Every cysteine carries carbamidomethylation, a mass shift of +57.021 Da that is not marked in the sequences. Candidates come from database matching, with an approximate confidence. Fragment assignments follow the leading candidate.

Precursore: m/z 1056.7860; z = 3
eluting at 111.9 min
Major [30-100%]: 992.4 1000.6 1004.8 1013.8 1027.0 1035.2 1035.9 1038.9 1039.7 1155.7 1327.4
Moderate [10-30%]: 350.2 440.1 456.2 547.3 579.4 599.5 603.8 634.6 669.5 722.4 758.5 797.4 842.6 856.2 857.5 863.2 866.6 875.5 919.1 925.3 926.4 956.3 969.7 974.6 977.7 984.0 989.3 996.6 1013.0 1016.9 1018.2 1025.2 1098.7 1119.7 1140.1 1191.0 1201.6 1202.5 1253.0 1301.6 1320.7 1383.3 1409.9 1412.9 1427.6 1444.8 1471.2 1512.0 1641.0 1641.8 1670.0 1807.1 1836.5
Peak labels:
mz,ion
992.4,y8
863.2,y15(2+)
1098.7,y20(2+)
1320.7,y24(2+)
1013.8,y27(3+)
842.6,b7
1444.8,b13
758.5,b14(2+)
1025.2,b19(2+)
1383.3,b25(2+)
1512.0,b27(2+)
1427.6,b13-17
Match: [Carbamyl]-SERLEALMDEGGLADCGNSQNCVQSCPK
Conf.: less likely

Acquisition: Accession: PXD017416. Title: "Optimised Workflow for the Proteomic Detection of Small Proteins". Species of origin: Bacillus subtilis subsp. subtilis str. 168. Experimental condition: strain: 168 trp+; material: cells; extract: Lys-C digest; method: LTQ Orbitrap Elite, CID. Frag. method: CID. The fragment scans are low resolution (about ±0.5 m/z).